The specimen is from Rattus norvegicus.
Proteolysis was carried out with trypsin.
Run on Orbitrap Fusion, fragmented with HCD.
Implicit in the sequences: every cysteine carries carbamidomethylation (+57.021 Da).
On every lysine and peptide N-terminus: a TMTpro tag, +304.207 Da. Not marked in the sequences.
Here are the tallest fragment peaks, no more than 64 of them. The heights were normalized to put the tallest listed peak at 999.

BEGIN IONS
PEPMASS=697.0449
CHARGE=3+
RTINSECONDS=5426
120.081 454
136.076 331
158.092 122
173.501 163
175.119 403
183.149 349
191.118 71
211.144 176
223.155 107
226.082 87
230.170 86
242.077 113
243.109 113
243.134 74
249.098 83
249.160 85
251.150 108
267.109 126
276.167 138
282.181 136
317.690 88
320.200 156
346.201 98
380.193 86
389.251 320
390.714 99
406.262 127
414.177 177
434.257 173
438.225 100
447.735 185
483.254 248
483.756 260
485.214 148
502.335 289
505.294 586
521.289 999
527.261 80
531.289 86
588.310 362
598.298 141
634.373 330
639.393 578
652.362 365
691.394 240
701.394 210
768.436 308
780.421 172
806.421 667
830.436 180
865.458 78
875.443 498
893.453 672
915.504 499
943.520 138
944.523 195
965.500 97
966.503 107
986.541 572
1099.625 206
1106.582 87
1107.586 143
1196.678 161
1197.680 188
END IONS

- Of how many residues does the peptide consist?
  16 residues in total.

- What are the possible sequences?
  TDLGDSPLAFEHILTR
Estimated confidence: 99%

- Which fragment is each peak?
  120.081 is imm. F | 158.092 is y1-NH3 | 175.119 is y1 | 183.149 is int. PL-CO | 211.144 is int. PL | 223.155 is int. HI-CO | 249.098 is int. EH-H2O | 251.150 is int. HI | 267.109 is int. EH | 276.167 is y2 | 282.181 is int. PLA | 320.200 is y5++ | 380.193 is int. EHI | 389.251 is y3 | 406.262 is b1 | 414.177 is int. FEH | 485.214 is int. AFEH | 502.335 is y4 | 521.289 is b2 | 527.261 is int. FEHI | 634.373 is b3 | 639.393 is y5 | 691.394 is b4 | 768.436 is y6 | 806.421 is b5 | 865.458 is a6 | 875.443 is b6-H2O | 893.453 is b6 | 915.504 is y7 | 986.541 is y8 | 1099.625 is y9 | 1196.678 is y10 | 1197.680 is y10 isotope

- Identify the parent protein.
  Sortilin-related receptor (Sorl1, P0DSP1), residues 1825 to 1840.